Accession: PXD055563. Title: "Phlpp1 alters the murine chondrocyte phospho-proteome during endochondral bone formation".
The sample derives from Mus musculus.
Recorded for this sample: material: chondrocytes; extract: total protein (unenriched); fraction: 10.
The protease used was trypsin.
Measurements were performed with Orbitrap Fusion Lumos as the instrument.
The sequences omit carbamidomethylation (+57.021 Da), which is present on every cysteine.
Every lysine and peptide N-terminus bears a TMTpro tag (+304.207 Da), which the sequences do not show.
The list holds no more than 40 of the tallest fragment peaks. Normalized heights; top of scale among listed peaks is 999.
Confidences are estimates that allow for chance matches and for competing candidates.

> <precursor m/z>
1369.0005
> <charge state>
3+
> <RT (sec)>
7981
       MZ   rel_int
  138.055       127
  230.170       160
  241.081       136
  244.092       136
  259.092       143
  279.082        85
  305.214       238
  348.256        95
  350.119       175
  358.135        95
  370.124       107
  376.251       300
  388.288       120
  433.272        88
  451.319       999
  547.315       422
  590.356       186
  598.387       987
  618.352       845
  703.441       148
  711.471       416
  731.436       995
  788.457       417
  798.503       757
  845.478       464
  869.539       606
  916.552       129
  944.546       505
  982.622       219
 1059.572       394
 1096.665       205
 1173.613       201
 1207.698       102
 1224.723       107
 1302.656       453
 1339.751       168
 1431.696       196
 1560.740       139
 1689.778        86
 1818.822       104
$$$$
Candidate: AGNALGGVDNEEEEELGDEAMM(+15.99)ALDQNLASLFK
Confidence: low, 50%
Other contenders: AGNALGGVDNEEEEELGDEAM(+15.99)MALDQNLASLFK [low, 45%]
Localization is not certain.
Protein's organism: Mus musculus
Measured neutral mass: 4103.980 Da
Identified fragments (best match):
- 241.081: int(EE-H2O)
- 244.092: int(NE)
- 259.092: int(EE)
- 279.082: int(MM(+15.99))
- 305.214: intact tag
- 348.256: a1
- 350.119: int(AMM(+15.99))
- 358.135: int(DQN)
- 376.251: b1
- 433.272: b2
- 451.319: y1
- 547.315: b3
- 590.356: a4
- 598.387: y2
- 618.352: b4
- 703.441: a5
- 711.471: y3
- 731.436: b5
- 788.457: b6
- 798.503: y4
- 845.478: b7
- 869.539: y5
- 916.552: a8
- 944.546: b8
- 982.622: y6
- 1059.572: b9
- 1096.665: y7
- 1173.613: b10
- 1207.698: y8-NH3
- 1224.723: y8
- 1302.656: b11
- 1339.751: y9
- 1431.696: b12
- 1560.740: b13
- 1689.778: b14
- 1818.822: b15